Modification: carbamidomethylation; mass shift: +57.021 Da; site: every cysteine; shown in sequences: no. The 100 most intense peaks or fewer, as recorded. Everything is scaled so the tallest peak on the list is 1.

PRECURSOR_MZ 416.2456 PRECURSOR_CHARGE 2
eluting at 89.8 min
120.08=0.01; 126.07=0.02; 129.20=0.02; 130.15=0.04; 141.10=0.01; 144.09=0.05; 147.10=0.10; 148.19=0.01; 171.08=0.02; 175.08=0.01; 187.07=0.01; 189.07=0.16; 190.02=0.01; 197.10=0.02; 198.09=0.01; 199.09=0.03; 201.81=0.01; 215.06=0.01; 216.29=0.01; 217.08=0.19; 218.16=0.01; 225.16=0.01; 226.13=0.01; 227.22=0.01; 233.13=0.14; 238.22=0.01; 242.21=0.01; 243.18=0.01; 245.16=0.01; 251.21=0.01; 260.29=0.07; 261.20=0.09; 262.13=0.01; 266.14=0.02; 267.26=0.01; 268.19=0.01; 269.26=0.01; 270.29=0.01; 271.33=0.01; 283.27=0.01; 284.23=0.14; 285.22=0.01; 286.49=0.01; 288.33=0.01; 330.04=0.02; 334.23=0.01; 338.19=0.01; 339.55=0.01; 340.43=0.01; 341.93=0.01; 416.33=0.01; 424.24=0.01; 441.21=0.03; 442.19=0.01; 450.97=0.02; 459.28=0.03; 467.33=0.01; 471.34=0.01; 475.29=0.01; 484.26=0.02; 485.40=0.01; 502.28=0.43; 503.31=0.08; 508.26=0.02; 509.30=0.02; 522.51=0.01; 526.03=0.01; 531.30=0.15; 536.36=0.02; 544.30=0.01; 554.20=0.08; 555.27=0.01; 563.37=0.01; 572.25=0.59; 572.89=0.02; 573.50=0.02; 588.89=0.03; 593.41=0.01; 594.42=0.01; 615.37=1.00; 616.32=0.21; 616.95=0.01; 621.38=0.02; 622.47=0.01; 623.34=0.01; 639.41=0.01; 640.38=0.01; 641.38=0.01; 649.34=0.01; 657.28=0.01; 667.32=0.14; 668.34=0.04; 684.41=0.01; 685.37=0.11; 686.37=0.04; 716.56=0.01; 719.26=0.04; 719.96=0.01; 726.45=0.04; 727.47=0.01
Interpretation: DTLELIK, probability 70% or TDLELIK, probability 15% or DTIEILK, probability 10%
Interpreted peaks for the first candidate: 147.10 is y1, 260.29 is y2, 502.28 is y4, 615.37 is y5, 217.08 is b2, 459.28 is b4, 572.25 is b5, 685.37 is b6, 130.15 is y1-NH3, 199.09 is b2-H2O, 441.21 is b4-H2O, 554.20 is b5-H2O, 667.32 is b6-H2O, 189.07 is a2, 442.19 is b4-H2O iso1, 503.31 is y4 iso1, 555.27 is b5-H2O iso1, 616.32 is y5 iso1, 686.37 is b6 iso1

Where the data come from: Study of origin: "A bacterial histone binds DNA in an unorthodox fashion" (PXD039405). Sample details: organism: Bdellovibrio bacteriovorus; material: cells; extract: sucrose gradient top fraction (soluble cytosolic proteins); method: LTQ Orbitrap Velos, CID, 120 min stepped gradient. Peptides were generated by digestion with trypsin. Ion dissociation was performed by CID. Fragment masses are of low resolution, good to about 0.5 m/z.